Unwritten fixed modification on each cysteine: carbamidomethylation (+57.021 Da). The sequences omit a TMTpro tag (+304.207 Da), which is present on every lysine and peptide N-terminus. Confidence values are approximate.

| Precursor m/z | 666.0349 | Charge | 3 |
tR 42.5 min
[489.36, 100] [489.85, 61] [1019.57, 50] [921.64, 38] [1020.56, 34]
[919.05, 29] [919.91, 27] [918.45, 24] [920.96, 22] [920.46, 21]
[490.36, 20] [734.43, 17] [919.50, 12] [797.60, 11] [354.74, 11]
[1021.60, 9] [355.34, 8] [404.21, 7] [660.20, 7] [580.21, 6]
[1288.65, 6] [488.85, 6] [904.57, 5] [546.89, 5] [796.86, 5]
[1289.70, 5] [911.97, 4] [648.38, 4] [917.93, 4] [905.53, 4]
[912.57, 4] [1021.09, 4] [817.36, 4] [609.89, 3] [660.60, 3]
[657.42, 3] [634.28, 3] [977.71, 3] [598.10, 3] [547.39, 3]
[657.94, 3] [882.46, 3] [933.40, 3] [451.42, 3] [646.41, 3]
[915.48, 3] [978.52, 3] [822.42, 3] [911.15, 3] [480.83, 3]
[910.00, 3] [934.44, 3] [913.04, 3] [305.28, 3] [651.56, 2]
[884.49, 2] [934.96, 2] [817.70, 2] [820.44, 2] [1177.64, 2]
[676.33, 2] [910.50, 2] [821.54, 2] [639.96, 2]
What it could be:
  VSQGVEDGPDTKR | near certain, 99%
Modified residues: only the fixed ones; Theoretical neutral mass: 1995.0882 Da; Error: -2.7 ppm; Explained intensity: 38%; Bonds covered: 6 of 12; Source protein: SUMO-activating enzyme subunit 1 (SAE1, Q9UBE0); Location: 184-196; Observed mass: 1995.083 Da; Order not shown by the fragments: S2-G4, V5-E6, P9-D10, T11-R13
Assignments:
489.36 → y6(2+)
1019.57 → b7
1020.56 → b7 iso1
920.46 → y5
354.74 → y3(2+)
404.21 → b1
1288.65 → b10
904.57 → b6
546.89 → y7(2+)
1289.70 → b10 iso1
977.71 → y6
676.33 → b4

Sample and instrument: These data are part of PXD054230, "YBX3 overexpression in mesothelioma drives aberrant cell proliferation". Derived from Homo sapiens. The sample: material: cultured cells; mixed conditions: mesothelioma patient-derived cell lines 7T, 8T, 13T and healthy primary control cells. The enzyme used for digestion was trypsin. How were the spectra acquired? On Orbitrap Fusion Lumos, using CID. Fragment tolerance: 0.5 m/z.